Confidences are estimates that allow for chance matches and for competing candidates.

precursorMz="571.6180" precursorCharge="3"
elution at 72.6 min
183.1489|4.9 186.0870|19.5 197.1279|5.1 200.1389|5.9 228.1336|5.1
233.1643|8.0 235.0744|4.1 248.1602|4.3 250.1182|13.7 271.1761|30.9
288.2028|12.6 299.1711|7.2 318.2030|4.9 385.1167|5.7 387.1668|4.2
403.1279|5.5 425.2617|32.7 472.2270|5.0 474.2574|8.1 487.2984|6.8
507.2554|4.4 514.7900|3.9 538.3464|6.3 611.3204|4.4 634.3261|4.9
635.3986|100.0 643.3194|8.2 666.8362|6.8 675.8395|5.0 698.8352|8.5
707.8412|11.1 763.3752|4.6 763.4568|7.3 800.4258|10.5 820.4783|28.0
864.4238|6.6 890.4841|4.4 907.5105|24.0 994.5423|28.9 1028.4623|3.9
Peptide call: AGGIEGSM(ox)SSGQPIHIR, probability 0.99
PTMs: oxidation on M8
Molecular formula: C70H117N23O25S
Theoretical neutral mass: 1711.8312 Da
Mass error: +0.6 ppm
Intensity explained: 74%
From protein: Chorismate synthase (aroC, Q8KCI9)
Protein positions: 297-313
Identified fragments: b(3)+ = 186.09; int GGI = 228.13; int SM(ox) = 235.07; y(2)-NH3+ = 271.18; y(2)+ = 288.20; b(4)+ = 299.17; y(5)++ = 318.20; y(3)+ = 425.26; y(4)+ = 538.35; y(12)-CH4SO++ = 611.32; y(5)+ = 635.40; y(12)++ = 643.32; y(13)-CH4SO++ = 675.84; y(13)-H2O++ = 698.84; y(13)++ = 707.84; y(6)+ = 763.46; y(7)+ = 820.48; y(8)-NH3+ = 890.48; y(8)+ = 907.51; y(9)+ = 994.54

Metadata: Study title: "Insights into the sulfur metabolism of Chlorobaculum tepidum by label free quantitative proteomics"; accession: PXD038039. Biological source: Chlorobaculum tepidum TLS. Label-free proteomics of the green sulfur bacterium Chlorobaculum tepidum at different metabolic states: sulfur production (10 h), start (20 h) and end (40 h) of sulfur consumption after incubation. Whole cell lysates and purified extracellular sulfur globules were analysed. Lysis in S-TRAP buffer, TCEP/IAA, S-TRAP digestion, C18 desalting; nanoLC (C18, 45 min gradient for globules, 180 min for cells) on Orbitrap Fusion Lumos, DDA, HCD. Conditions of this sample: material: whole cell lysate; time: 20 hours post incubation. Protein digestion was performed with trypsin. Fragmentation method: HCD.